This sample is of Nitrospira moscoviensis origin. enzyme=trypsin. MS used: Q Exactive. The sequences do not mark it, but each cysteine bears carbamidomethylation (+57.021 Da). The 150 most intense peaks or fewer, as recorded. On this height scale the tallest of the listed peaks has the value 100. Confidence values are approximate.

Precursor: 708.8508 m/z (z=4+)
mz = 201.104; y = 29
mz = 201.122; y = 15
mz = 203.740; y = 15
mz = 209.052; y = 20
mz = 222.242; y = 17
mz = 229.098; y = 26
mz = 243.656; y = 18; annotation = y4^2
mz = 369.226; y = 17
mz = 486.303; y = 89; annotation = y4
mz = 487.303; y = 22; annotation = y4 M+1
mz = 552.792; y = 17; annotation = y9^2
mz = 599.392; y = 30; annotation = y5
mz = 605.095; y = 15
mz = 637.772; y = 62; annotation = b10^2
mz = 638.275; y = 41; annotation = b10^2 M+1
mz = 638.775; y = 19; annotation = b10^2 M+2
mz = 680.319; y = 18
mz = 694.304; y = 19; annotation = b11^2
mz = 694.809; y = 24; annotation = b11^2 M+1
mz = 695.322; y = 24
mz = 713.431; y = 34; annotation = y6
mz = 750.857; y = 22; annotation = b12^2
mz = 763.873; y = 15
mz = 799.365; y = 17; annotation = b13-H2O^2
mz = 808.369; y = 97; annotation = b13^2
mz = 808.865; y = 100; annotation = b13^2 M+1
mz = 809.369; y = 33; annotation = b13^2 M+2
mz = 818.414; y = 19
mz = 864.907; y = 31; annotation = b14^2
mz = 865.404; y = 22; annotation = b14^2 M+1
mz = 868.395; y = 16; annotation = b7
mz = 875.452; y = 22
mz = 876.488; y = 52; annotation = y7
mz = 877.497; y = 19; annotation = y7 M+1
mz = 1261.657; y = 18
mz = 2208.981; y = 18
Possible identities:
  GRWEMAHYQDLLDIPMYNIPTIR | highly likely, 90%
Modified residues: none
Calculated monoisotopic mass: 2831.3887 Da
Mass error: -5.2 ppm
Bond coverage: 10 of 22
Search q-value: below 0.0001
Source protein: Putative Tn7-like transposition protein C (NITMOv2_0118, A0A0K2G6J0)
Residues: 14-36
Species: Nitrospira moscoviensis